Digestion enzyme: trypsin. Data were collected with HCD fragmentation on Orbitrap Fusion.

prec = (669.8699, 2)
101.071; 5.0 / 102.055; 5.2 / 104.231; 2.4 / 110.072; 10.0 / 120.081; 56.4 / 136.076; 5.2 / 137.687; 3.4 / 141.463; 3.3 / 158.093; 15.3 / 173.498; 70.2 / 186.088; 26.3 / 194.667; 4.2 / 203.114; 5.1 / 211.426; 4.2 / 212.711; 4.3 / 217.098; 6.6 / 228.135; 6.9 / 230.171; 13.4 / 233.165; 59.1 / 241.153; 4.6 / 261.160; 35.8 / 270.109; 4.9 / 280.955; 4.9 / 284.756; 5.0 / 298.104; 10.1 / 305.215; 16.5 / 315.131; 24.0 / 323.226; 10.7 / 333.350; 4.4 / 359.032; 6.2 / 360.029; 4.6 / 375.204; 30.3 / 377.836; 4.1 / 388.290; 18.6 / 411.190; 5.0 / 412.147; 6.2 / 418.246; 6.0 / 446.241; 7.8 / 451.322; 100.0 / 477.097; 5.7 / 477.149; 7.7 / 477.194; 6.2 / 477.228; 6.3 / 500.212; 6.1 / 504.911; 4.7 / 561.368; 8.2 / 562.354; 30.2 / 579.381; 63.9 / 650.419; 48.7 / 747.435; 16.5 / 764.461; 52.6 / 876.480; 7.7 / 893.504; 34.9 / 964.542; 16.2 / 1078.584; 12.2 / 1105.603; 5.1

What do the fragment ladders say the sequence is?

The precursor sits at m/z 669.8699 with charge 2+, so the neutral mass is 1337.725 Da.

y series, C-terminal end first, starting from the mass of water plus a proton (19.018):
y1 451.322: +432.304 = K(+304.21)
y2 579.381: +128.059 = Q
y3 650.419: +71.038 = A
y4 764.461: +114.042 = N
y5 893.504: +129.043 = E
y6 964.542: +71.038 = A
y7 1078.584: +114.042 = N
MH+ - last y ion: 260.15 = a gap that could be F + L/I

We read the b series from the N-terminus, starting from a proton (1.007):
b2 261.160: +260.153 = a gap that could be F + L/I
b3 375.204: +114.044 = N
b4 446.241: +71.037 = A

What the steps support is <260.153>NAENAQK(tmtpro); they leave the rest open.

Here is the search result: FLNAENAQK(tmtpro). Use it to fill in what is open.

FL accounts for the 260.153 gap (calc. 260.152).
Its calculated mass is 1337.726 Da, and the precursor gives 1337.725.

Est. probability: 99%
Matched peaks: y1 +K(tmtpro) 451.322, y2 +Q 579.381, y3 +A 650.419, y4 +N 764.461, y5 +E 893.504, y6 +A 964.542, y7 +N 1078.584, b2 +FL 261.160, b3 +N 375.204, b4 +A 446.241, y2-H2O 561.368, y2-NH3 562.354, y4-NH3 747.435, y5-NH3 876.480, a2 233.165, a4 418.246, int(NA-CO) 158.093, int(NA) 186.088, int(LN) 228.135, int(NAE) 315.131, Q immonium 101.071, E immonium 102.055, F immonium 120.081, cleaved tag 305.215